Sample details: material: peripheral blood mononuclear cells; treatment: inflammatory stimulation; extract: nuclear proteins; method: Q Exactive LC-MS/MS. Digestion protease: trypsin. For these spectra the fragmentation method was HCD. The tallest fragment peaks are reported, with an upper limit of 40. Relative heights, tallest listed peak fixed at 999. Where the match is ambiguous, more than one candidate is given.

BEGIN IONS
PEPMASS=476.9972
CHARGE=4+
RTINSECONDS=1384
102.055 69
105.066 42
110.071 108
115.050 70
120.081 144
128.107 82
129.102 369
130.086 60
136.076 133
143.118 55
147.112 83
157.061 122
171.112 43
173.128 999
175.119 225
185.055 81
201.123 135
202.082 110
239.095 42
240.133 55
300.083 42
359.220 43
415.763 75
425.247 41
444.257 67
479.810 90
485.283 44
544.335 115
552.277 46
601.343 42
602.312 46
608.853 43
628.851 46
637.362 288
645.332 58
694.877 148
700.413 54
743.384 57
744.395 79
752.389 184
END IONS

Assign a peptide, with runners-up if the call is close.
1) SISNDDGEEKIVTSVRR - 99%

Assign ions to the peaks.
175.119: y1 | 359.220: y6++ | 415.763: y7++ | 479.810: y8++ | 544.335: y9++ | 608.853: y10++ | 637.362: y11++ | 425.247: y11+++ | 694.877: y12++ | 752.389: y13++ | 201.123: b2 | 601.343: y5-NH3 | 700.413: y6-NH3 | 628.851: y11-NH3++ | 743.384: y13-H2O++ | 173.128: a2 | 202.082: SN internal | 444.257: TSVR internal | 102.055: immonium E

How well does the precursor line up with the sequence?
The m/z calculates to 476.9973, so the error is -0.1 ppm.

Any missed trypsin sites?
2 altogether: after K10 and R16.